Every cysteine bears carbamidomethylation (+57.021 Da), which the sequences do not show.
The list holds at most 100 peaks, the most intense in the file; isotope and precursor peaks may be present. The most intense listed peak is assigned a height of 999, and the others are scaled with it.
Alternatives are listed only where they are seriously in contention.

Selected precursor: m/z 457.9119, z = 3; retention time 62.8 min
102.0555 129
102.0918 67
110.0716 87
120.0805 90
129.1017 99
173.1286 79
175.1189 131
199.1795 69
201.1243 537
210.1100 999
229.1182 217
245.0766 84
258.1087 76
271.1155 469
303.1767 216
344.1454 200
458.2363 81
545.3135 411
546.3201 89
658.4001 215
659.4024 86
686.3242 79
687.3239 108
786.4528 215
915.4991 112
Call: VEDLEQLK[GG]QR - firm
Modifications: a diglycine remnant of ubiquitin on K8 | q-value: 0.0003 | Protein: Pericentrin (PCNT, O95613) | Position in protein: 498-507 | Observed mass: 1370.714 Da | Order not shown by the fragments: V1-E2
Peak assignments:
175.1189	y1 +R
303.1767	y2 +Q
545.3135	y3 +K[GG]
658.4001	y4 +L
786.4528	y5 +Q
915.4991	y6 +E
229.1182	b2 +VE
344.1454	b3 +D
201.1243	a2
245.0766	int ED
258.1087	int EQ
102.0555	E immonium
546.3201	y3 isotope
659.4024	y4 isotope

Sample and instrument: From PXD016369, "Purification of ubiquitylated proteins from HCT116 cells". Source species: Homo sapiens. Urea lysis with bortezomib; ubiquitylated proteins captured with biotinylated TR-TUBE and streptavidin beads, trypsin digestion, K-ε-GG antibody enrichment of di-Gly peptides, SDB/GC desalting; label-free LC-MS/MS on Q Exactive. Conditions of this sample: strain: HCT116; material: cells; health: colon carcinoma; treatment: untreated; dose: 0 M; time: 0 min; extract: di-Gly peptide enrichment of TUBE-captured ubiquitylated proteins. Protease for the digest: trypsin. Measured on Q Exactive.